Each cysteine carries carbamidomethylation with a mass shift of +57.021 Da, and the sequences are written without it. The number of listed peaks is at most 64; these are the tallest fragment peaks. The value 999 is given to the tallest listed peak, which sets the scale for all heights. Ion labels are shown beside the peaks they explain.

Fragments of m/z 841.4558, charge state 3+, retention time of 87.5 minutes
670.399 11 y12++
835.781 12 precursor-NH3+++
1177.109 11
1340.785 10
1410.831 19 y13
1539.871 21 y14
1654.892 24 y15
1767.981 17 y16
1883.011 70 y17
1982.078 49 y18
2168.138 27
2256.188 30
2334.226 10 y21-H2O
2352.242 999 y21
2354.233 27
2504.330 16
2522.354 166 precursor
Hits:
* GIPSWVDLDEAPARPLPVALSYR [90%]
PTMs: none; Chemical formula: C116H180N30O33; Monoisotopic mass: 2521.3329 Da; Precursor mass error: +5.0 ppm; Observed mass: 2521.346 Da

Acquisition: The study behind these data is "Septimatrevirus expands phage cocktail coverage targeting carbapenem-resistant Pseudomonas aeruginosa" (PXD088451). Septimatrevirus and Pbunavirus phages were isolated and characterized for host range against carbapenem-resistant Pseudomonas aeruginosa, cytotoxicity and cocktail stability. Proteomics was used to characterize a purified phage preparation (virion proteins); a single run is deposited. Protease for the digest: trypsin. Analysis was carried out on timsTOF HT.